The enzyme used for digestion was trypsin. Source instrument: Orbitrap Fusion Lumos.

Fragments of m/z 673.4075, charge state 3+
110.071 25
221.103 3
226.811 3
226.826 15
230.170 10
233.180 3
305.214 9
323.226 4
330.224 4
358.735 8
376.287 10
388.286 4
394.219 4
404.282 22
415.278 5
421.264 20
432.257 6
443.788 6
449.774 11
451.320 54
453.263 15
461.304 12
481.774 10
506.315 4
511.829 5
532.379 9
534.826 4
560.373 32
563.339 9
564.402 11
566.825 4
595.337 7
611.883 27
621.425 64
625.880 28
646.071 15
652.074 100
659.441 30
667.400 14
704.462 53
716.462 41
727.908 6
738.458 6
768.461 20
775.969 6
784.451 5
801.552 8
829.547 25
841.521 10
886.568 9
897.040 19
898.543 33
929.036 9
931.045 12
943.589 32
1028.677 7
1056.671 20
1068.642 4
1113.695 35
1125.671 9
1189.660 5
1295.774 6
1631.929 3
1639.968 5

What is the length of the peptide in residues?
Residues: 15.

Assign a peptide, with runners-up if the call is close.
1. [+304.2071]-VGVVGIGGLGHM[+15.9949]GIK[+304.2071] - 99%

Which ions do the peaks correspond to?
110.071: imm(H), 305.214: cleaved tag, 376.287: a1, 404.282: b1, 421.264: y5-CH4SO 2+, 449.774: y6-CH4SO 2+, 451.320: y1, 453.263: y5 2+, 461.304: b2, 481.774: y6 2+, 532.379: a3, 534.826: y8-CH4SO 2+, 560.373: b3, 563.339: y9-CH4SO 2+, 564.402: y2, 566.825: y8 2+, 595.337: y9 2+, 621.425: y3, 625.880: b11 2+, 652.074: prec-CH4SO 3+, 659.441: b4, 667.400: prec-H2O 3+, 704.462: y4-CH4SO, 716.462: b5, 727.908: b13 2+, 768.461: y4, 784.451: b14 2+, 801.552: a6, 829.547: b6, 841.521: y5-CH4SO, 886.568: b7, 898.543: y6-CH4SO, 943.589: b8, 1028.677: a9, 1056.671: b9, 1068.642: y8-CH4SO, 1113.695: b10, 1125.671: y9-CH4SO, 1189.660: y9, 1295.774: y11-CH4SO

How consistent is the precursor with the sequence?
Expected m/z 673.4074; deviation +0.2 ppm.

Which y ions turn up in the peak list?
y1, y2, y3, y4, y5, y6, y8 and y9.